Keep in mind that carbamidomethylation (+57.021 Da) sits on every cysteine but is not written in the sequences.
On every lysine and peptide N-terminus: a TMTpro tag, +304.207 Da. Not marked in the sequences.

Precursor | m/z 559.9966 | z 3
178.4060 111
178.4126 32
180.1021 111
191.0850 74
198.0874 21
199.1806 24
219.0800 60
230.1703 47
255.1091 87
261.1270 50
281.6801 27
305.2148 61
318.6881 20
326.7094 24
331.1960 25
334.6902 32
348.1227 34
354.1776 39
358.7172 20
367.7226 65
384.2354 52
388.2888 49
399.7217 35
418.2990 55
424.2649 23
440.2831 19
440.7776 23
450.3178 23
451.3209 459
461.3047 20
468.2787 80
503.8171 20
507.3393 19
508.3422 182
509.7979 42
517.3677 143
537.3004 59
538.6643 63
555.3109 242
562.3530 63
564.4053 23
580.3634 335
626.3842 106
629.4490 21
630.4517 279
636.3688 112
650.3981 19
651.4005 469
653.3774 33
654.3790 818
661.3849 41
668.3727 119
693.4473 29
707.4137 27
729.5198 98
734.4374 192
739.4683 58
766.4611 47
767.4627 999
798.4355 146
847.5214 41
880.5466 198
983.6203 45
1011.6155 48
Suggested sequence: YSVLIM[+15.9949]AEK, 99%
PTMs: oxidation on M6 | Elemental formula: C64[13C]14H130N12[15N]4O21S | Error: +0.7 ppm | Explained intensity: 70% | Bond coverage: 8 of 8 | Source protein: Prostaglandin F2 receptor negative regulator (PTGFRN, Q9P2B2) | Protein positions: 583-591 | Measured neutral mass: 1676.968 Da | Order not fixed by the main ion series: none
Fragment assignments: int M[+15.9949]A-CO 191.09 | int M[+15.9949]A 219.08 | int IM[+15.9949] 261.13 | y2-H2O^2 281.68 | intact tag 305.21 | int M[+15.9949]AE 348.12 | y4-CH4SO^2 367.72 | y4^2 399.72 | a1 440.28 | y1 451.32 | b1 468.28 | b2-H2O 537.30 | precursor-CH4SO^3 538.66 | b2 555.31 | y2-H2O 562.35 | y2 580.36 | a3 626.38 | b3-H2O 636.37 | y3 651.40 | b3 654.38 | y4-CH4SO 734.44 | a4 739.47 | b4 767.46 | y4 798.44 | y5-CH4SO 847.52 | b5 880.55

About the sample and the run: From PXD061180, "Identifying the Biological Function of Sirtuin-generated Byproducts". Material from Homo sapiens was analysed. Sample details: strain: HCT116; material: cell lysate; extract: soluble fraction after 48-58 °C heat gradient; multiplexed treatments: water control, O-acetyl-ADP-ribose, ADP-ribose, nicotinamide, NAD, AMP (1 mM each). The sample was digested using trypsin. The instrument in this experiment was Orbitrap Fusion Lumos; ions were fragmented by HCD.